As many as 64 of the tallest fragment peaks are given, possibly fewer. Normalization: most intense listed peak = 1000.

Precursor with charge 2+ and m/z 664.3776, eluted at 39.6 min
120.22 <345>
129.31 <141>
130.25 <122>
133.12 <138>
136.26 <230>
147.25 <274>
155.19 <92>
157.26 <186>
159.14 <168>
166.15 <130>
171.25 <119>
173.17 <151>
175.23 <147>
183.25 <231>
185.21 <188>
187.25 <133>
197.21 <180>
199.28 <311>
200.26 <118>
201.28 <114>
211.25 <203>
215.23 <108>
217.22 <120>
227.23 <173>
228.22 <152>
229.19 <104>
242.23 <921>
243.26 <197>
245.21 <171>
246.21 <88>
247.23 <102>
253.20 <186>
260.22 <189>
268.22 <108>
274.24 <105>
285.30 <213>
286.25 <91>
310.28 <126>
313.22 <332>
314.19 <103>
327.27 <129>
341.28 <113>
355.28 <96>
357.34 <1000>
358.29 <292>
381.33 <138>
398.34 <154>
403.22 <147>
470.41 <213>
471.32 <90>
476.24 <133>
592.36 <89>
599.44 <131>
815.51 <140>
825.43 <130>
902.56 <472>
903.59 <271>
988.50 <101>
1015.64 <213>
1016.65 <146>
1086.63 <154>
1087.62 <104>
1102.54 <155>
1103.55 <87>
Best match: AGLALSTDELPIK (0.99)
Chemical formula: C59H102N14O20 | Error: +0.9 ppm | Intensity explained: 44% | Backbone bonds with an ion: 9 of 12 | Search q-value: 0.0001 | Species: Apis mellifera | Neutral mass: 1326.741 Da | Order not shown by the fragments: A1-L3, T7-D8
Identified fragments: 357.34 -> y3, 242.23 -> b3, 902.56 -> y8, 313.22 -> b4, 358.29 -> y3 iso1, 147.25 -> y1, 903.59 -> y8 iso1, 1015.64 -> y9, 470.41 -> y4, 285.30 -> a4, 260.22 -> y2, 398.34 -> a5, 1086.63 -> y10, 1016.65 -> y9 iso1, 815.51 -> y7, 599.44 -> y5, 1087.62 -> y10 iso1, 471.32 -> y4 iso1

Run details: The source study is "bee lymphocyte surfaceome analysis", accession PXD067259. Sample: Apis mellifera. The sample: material: hemocytes; extract: cell-surface tryptic shaving peptides. The proteins were cleaved with trypsin. MS/MS on Orbitrap Exploris 240, fragmentation by HCD. MS2 resolution: low (0.5 m/z tolerance).